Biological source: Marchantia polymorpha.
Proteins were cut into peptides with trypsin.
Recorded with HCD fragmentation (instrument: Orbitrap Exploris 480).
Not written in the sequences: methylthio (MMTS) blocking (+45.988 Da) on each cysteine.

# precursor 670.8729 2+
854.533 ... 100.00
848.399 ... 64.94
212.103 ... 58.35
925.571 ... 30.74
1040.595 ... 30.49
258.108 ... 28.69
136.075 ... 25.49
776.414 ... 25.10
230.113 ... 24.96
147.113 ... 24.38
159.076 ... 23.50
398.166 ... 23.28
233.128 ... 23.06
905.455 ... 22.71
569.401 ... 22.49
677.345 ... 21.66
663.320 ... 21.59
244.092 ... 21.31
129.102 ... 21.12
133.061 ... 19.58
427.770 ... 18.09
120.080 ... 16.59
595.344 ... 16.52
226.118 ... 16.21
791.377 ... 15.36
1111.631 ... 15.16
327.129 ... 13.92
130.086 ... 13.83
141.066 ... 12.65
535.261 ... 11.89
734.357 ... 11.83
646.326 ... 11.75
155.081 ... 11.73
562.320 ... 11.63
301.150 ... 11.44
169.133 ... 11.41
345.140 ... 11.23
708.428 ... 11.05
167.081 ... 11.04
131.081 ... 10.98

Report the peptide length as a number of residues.
14 residues.

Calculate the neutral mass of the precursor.
Using (m/z − 1.00728) × 2, the mass is 1339.731 Da.

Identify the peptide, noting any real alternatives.
1. ASAADAPTSPLVIK (0.99)

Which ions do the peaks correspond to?
y1-H2O 129.102; y1-NH3 130.086; a2 131.081; b2-H2O 141.066; y1 147.113; b2 159.076; b3-H2O 212.103; b3 230.113; int. AAD 258.108; b4 301.150; int. SAAD 345.140; b5-H2O 398.166; y8++ 427.770; y5 569.401; int. PTSPLV 595.344; y8 854.533; y9 925.571; y10 1040.595; y11 1111.631

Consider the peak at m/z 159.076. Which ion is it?
The peak at m/z 159.076 is the ion b2, which here means the first 2 residues (AS), charge 1+.

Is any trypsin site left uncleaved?
No missed cleavages.

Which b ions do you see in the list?
b2, b3 and b4.